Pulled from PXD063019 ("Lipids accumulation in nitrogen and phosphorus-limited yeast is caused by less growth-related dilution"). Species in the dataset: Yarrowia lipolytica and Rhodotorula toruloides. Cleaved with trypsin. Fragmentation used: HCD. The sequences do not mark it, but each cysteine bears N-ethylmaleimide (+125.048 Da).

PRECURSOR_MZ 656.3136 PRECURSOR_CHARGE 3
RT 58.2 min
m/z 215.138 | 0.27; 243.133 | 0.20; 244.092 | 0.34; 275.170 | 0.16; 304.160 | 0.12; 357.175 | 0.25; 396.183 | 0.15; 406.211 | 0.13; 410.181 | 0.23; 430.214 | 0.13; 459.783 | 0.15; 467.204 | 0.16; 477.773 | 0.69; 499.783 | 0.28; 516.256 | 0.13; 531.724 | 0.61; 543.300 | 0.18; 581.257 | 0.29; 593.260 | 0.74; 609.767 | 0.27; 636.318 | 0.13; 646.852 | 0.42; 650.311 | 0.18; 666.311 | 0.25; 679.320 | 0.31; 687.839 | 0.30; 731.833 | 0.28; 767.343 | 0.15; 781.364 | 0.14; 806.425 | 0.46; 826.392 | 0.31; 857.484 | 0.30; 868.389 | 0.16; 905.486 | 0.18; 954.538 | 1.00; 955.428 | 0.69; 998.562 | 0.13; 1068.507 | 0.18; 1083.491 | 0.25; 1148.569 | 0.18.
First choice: CRAHPENEVGLMVMAGK
Confidence in the match: confident
Monoisotopic mass: 1965.9223 Da; Error: -1.7 ppm; Intensity explained: 46%; Backbone bonds with an ion: 10 of 16; Order not fixed by the main ion series: C1-H4, P5-E6, A15-K17
Fragment annotation: 275.170 -> y3 | 406.211 -> y4 | 636.318 -> y6 | 806.425 -> y8 | 905.486 -> y9 | 1148.569 -> y11 | 687.839 -> y13++ | 593.260 -> b4 | 410.181 -> b6++ | 467.204 -> b7++ | 531.724 -> b8++ | 581.257 -> b9++ | 609.767 -> b10++ | 666.311 -> b11++ | 731.833 -> b12++ | 781.364 -> b13++ | 679.320 -> y13-NH3++ | 650.311 -> parent-H2O+++ | 244.092 -> EN internal